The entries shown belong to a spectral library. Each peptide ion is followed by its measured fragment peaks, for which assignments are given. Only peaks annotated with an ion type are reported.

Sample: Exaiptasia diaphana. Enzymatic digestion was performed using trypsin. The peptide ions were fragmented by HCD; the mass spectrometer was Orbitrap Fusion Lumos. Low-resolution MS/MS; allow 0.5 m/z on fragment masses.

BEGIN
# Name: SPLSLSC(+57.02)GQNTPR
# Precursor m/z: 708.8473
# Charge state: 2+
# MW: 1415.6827
157.11 = 33.0 a2
175.15 = 28.5 y1
185.17 = 42.2 b2
272.16 = 28.6 y2
280.22 = 23.9 b3-H2O
298.29 = 27.4 b3
367.28 = 31.8 b4-H2O
385.27 = 22.0 b4
480.35 = 18.5 b5-H2O
672.42 = 26.9 y6
700.22 = 22.7 prec-H2O(2+)
832.48 = 33.7 y7
833.49 = 19.9 y7 13C
919.41 = 100.0 y8
920.42 = 39.0 y8 13C
1032.59 = 52.3 y9
1033.58 = 23.6 y9 13C
1119.58 = 77.6 y10
1120.59 = 38.5 y10 13C
1232.68 = 32.1 y11
1233.67 = 18.0 y11 13C
END
Confidence: high, 99%

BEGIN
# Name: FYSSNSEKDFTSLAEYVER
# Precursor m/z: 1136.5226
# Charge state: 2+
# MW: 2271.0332
136.14 = 36.6 imm(Y)
175.13 = 48.8 y1
283.16 = 57.0 a2
304.24 = 14.1 y2
311.13 = 39.3 b2
398.25 = 17.3 b3
403.33 = 16.1 y3
566.39 = 48.9 y4
695.40 = 37.7 y5
729.71 = 20.9 y12(2+)
766.43 = 51.6 y6
767.41 = 21.8 y6 13C
879.53 = 32.3 y7
938.28 = 36.7 y16(2+)
966.58 = 72.6 y8
967.54 = 29.4 y8 13C
972.78 = 18.6 y17-H2O(2+)
981.74 = 76.5 y17(2+)
1058.47 = 21.9 b9
1067.61 = 88.4 y9
1068.59 = 37.8 y9 13C
1127.91 = 45.1 prec-H2O(2+)
1214.63 = 100.0 y10
1215.64 = 67.8 y10 13C
1329.65 = 97.3 y11
1330.70 = 65.4 y11 13C
1457.78 = 32.9 y12
1458.78 = 24.6 y12 13C
END
Confidence: high, 99%

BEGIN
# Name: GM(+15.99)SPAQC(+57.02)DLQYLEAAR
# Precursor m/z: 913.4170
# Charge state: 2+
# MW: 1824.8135
136.07 = 31.0 imm(Y)
175.10 = 36.7 y1
205.11 = 22.1 b2
228.14 = 22.3 y2-H2O
292.18 = 21.2 b3
317.24 = 35.3 y3
446.29 = 46.9 y4
559.45 = 28.9 y5
722.43 = 57.8 y6
723.40 = 22.0 y6 13C
768.11 = 62.5 y13(2+)
850.49 = 50.8 y7
851.45 = 22.7 y7 13C
963.57 = 57.1 y8
964.50 = 22.1 y8 13C
1078.58 = 61.2 y9
1079.60 = 31.7 y9 13C
1238.63 = 100.0 y10
1239.63 = 51.5 y10 13C
1349.68 = 23.1 y11-NH3
1366.68 = 31.1 y11
1367.71 = 20.9 y11 13C
END
Confidence: high, 99%

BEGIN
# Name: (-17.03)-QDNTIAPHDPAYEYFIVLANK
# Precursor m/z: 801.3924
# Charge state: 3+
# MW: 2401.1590
120.09 = 100.0 imm(F)
129.20 = 33.9 y1-H2O
136.09 = 94.7 imm(Y)
147.20 = 25.3 y1
261.19 = 33.3 y2
332.20 = 38.9 y3
424.13 = 74.7 b4-H2O
442.20 = 54.5 b4
445.35 = 36.3 y4
544.37 = 40.6 y5
555.33 = 25.3 b5
626.30 = 23.8 b6
657.50 = 47.3 y6
804.52 = 42.5 y7
967.56 = 32.7 y8
1143.55 = 44.4 b11
1144.58 = 25.5 b11 13C
END
Confidence: high, 99%